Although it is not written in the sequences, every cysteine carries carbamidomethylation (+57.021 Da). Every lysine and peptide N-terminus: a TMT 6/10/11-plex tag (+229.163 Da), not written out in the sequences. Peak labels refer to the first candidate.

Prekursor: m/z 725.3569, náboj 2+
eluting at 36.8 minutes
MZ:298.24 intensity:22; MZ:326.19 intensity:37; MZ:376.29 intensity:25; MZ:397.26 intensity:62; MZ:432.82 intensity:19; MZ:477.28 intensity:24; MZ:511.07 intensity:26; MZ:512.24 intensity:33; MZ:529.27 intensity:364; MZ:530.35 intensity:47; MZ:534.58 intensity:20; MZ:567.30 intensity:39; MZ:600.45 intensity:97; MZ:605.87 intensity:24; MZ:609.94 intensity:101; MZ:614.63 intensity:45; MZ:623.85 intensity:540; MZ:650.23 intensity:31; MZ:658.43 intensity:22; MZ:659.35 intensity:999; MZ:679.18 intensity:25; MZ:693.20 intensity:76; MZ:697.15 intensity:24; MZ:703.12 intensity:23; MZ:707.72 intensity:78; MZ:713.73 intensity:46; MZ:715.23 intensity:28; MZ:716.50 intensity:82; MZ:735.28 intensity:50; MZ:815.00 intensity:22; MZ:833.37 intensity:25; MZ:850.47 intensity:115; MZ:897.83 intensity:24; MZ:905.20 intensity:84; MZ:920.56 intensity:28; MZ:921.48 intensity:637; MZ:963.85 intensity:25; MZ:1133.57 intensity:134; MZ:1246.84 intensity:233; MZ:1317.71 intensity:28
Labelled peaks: 529.27 = y5, 600.45 = y6 +A, 715.23 = y7 +D, 735.28 = b4, 850.47 = b5 +D, 921.48 = b6 +A, 1133.57 = b8 +PD, 1246.84 = b9 +I, 1317.71 = b10 +A, 512.24 = y5-NH3, 833.37 = b5-NH3, 716.50 = parent-H2O++, 530.35 = y5 isotope
Assignment: LDNYDAPDIAN (prob. 99%)
Modified residues: only the fixed ones
Chemical formula: C60[13C]4H97N14[15N]O23
Theoretical neutral mass: 1448.6986 Da
Precursor mass error: +0.4 ppm
Bond coverage: 6 of 10
Source protein: Clathrin heavy chain 1 (CLTC, Q00610)
Protein positions: 1047-1057
Peptide ends: one end was not made by the enzyme

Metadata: Taxonomy: Homo sapiens. The proteins had been digested by trypsin. The technique used to fragment the peptides was CID. Low-resolution MS/MS; allow 0.5 m/z on fragment masses.